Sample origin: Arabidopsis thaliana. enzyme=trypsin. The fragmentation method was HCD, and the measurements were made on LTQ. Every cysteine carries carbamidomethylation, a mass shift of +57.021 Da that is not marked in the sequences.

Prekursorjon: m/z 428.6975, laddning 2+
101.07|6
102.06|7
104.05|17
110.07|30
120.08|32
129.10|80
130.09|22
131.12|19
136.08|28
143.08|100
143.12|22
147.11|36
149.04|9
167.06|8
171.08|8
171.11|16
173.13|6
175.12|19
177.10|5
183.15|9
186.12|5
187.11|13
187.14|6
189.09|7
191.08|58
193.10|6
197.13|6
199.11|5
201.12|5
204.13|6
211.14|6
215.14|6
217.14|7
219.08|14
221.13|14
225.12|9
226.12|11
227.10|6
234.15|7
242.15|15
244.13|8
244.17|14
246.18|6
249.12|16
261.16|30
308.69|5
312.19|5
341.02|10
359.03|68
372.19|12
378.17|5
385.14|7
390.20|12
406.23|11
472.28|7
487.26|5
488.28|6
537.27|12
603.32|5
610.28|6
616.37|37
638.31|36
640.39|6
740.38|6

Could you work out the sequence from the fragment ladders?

A precursor at m/z 428.6975 with charge 2+ means a neutral mass of 855.380 Da.

y series, C-terminal end first, starting from the mass of water plus a proton (19.018):
y1 147.11: +128.09 = K
y2 261.16: +114.05 = N
y3 390.20: +129.04 = E
y4 537.27: +147.07 = F
y5 638.31: +101.04 = T
Subtract the last y ion from the whole peptide (MH+): 218.08 = a gap that could be A + M(+15.99), or M + S

These steps get as far as {218.08}TFENK, leaving the gaps open.

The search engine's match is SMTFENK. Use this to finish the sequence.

The gap of 218.08 is SM, calculated 218.073.
The peptide's calculated mass is 855.380 Da.

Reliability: 99%
Assigned peaks: 129.10 -> y1-18, 191.08 -> a2, 147.11 -> y1, 638.31 -> y5, 120.08 -> imm(F), 261.16 -> y2, 130.09 -> y1-17, 104.05 -> imm(M), 219.08 -> b2, 372.19 -> y3-18, 390.20 -> y3, 537.27 -> y4, 244.13 -> y2-17, 102.06 -> imm(E), 378.17 -> int TFE